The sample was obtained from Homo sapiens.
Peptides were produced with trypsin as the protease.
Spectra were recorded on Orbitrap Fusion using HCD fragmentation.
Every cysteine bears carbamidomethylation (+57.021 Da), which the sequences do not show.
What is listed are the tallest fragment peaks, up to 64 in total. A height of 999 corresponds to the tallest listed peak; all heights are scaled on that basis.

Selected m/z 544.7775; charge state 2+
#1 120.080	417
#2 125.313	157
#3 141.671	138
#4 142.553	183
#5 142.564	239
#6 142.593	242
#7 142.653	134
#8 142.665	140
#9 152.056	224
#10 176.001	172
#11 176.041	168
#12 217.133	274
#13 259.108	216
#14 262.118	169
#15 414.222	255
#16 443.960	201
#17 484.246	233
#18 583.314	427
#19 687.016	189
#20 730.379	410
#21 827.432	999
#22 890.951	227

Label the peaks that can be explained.
imm F = 120.080; b_2 = 262.118; y_7(2+) = 414.222; y_4 = 484.246; y_5 = 583.314; y_6 = 730.379; y_7 = 827.432

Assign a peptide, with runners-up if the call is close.
FNPFVTSDR[+6.0201] (secure, 99%)

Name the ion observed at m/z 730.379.
The signal at m/z 730.379 corresponds to y_6, namely the last 6 residues (FVTSDR), charge 1+.

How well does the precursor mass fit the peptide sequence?
The calculated m/z equals 544.7770; accordingly, the error equals +1.0 ppm.